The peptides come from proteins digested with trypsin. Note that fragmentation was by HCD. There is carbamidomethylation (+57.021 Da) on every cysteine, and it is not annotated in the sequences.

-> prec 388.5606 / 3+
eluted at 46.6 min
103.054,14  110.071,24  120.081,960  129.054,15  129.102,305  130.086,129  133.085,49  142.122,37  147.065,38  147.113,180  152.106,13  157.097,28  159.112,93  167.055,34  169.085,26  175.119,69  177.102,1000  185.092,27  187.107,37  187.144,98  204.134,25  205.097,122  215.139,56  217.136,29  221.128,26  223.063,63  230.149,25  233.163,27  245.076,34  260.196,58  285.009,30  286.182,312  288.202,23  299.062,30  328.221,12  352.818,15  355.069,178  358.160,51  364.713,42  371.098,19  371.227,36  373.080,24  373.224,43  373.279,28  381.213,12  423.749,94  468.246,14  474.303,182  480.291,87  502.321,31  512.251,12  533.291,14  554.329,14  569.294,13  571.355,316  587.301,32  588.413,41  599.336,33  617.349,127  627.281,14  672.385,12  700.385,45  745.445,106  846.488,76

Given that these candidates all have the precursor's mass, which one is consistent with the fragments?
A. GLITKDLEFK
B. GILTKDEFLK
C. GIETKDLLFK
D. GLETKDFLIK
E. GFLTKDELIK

E, i.e. GFLTKDELIK. b and y ions matched in the spectrum: 2 for A, 3 for B, 2 for C, 4 for D and 12 for E.

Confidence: 0.99
Annotated peaks: 177.102 (a2) | 120.081 (immonium F) | 129.102 (y1-H2O) | 147.113 (y1) | 130.086 (y1-NH3) | 617.349 (y5) | 205.097 (b2) | 745.445 (y6) | 187.144 (y3^2+) | 423.749 (y7^2+) | 480.291 (y8^2+) | 846.488 (y7) | 260.196 (y2) | 215.139 (internal LT) | 358.160 (internal DEL) | 373.224 (y6^2+) | 364.713 (y6-NH3^2+) | 245.076 (internal DE) | 599.336 (y5-H2O) | 502.321 (y4) | 373.279 (y3) | 230.149 (internal TK)